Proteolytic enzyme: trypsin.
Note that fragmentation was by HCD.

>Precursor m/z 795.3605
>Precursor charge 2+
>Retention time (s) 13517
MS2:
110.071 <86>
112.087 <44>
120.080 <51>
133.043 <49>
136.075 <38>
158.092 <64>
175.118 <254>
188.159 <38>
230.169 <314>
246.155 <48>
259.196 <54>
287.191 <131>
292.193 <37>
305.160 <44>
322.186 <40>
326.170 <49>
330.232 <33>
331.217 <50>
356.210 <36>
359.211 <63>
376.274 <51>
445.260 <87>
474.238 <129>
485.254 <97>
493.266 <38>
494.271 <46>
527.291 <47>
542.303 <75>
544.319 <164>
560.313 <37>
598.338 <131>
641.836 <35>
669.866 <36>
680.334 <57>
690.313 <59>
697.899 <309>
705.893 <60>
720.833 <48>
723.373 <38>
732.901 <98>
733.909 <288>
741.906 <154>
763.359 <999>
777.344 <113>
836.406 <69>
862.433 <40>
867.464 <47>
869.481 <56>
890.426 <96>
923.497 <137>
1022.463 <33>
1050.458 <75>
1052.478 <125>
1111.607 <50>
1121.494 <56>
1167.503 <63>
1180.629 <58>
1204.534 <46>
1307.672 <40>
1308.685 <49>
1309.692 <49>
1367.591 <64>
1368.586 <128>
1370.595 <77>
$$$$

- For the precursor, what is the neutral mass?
  Take the m/z, subtract 1.00728, multiply what remains by 2, and you get 1588.706 Da.

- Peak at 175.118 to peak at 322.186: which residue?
  The interval measures 147.068 and matches phenylalanine (F), residue mass 147.068.

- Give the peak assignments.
  imm. R-NH3 at 112.09, imm. F at 120.08, imm. C(cam) at 133.04, y(1)-NH3 at 158.09, y(1) at 175.12, whole tag at 230.17, y(2)-NH3 at 305.16, y(2) at 322.19, a(1) at 331.22, b(1) at 359.21, b(2) at 474.24, b(4) at 690.31, parent-CH4SO^2+ at 763.36, b(5) at 777.34, y(7)-CH4SO at 836.41, a(6) at 862.43, b(6) at 890.43, a(7) at 1022.46, b(7) at 1050.46, y(9)-CH4SO at 1052.48, b(8) at 1121.49, y(10)-CH4SO at 1167.50, b(9)-CH4SO at 1204.53

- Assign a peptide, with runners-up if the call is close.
  [+229.1629]-EDSESLC[+57.0215]AM[+15.9949]FR (0.99)